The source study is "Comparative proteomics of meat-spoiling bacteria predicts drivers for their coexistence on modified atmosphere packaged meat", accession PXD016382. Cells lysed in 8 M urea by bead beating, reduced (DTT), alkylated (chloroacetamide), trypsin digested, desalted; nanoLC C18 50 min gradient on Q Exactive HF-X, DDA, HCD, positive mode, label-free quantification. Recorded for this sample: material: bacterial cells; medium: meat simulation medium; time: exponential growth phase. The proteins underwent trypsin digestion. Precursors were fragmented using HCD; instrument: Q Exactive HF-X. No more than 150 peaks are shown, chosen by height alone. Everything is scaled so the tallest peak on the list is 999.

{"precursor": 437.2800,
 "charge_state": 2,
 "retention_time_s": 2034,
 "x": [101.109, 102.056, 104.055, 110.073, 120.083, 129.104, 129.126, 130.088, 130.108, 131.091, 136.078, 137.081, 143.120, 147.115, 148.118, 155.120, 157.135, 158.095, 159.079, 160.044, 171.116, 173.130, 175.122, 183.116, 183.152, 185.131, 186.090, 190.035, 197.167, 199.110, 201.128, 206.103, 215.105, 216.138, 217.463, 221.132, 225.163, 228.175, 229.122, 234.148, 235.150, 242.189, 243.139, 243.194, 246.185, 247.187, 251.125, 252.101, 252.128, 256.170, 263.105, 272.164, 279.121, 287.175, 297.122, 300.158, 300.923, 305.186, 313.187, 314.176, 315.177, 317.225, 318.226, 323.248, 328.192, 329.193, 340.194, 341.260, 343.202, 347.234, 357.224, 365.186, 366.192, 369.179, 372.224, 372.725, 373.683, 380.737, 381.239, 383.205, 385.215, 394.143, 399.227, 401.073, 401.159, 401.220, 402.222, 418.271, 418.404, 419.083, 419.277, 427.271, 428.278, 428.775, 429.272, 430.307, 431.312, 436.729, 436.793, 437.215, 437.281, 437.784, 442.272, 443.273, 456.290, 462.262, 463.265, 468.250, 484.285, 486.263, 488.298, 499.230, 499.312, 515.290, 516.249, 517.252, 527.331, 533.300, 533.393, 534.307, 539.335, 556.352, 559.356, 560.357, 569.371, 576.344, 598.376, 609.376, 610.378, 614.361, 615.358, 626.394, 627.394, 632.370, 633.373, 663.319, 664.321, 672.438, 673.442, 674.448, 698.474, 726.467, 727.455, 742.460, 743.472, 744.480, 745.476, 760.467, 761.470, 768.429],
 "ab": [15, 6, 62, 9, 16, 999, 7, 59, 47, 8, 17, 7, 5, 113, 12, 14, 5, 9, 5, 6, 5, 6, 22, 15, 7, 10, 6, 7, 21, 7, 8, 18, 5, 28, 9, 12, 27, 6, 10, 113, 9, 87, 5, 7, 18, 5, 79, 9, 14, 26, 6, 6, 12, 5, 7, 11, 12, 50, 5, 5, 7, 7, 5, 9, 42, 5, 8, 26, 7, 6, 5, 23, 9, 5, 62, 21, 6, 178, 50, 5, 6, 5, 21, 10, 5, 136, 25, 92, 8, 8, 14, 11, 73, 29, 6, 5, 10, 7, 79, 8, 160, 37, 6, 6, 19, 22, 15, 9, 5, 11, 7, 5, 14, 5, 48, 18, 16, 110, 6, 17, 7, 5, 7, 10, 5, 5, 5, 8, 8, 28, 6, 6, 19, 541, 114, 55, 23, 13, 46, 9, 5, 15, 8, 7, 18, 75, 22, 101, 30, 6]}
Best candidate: LKVDLASK, 0.99
Mods: none
Chemical formula: C39H72N10O12
Matched intensity: 69%
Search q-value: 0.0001
Source protein: Ribonuclease R (rnr, A0AAW9JXW4)
Protein positions: 771-778
Protein's organism: Carnobacterium maltaromaticum
Precursor neutral mass: 872.545 Da
Annotated peaks:
ion	m/z
y1-H2O	129.104
y6	632.370
y7++	380.737
precursor++	437.281
y6 13C	633.373
y2	234.148
y1	147.115
y5	533.300
y7	760.467
y4	418.271
b2	242.189
precursor-H2O++	428.278
y7-NH3++	372.224
y1-NH3	130.088
y3	305.186
y7++ 13C	381.239
y1-H2O 13C	130.108
int. VDL	328.192
precursor++ 13C	437.784
y7 13C	761.470
y6-H2O	614.361
y2-H2O	216.138
b2-NH3	225.163
b3	341.260
y7-NH3++ 13C	372.725
int. VDLA	399.227
b4	456.290
y5 13C	534.307
imm K	101.109
y4 13C	419.277
y1 13C	148.118
int. DLA	300.158
int. DL	229.122
int. LA	185.131
b3-H2O	323.248
y2 13C	235.150
y4-NH3++	201.128
y1-NH3 13C	131.091
int. KVD	343.202
b2 13C	243.194
y7-H2O	742.460
int. LAS	272.164
int. KV	228.175
int. LA-CO	157.135
y5-H2O	515.290
y3-H2O	287.175
int. VDL 13C	329.193
int. VD	215.105
b5	569.371
int. AS	159.079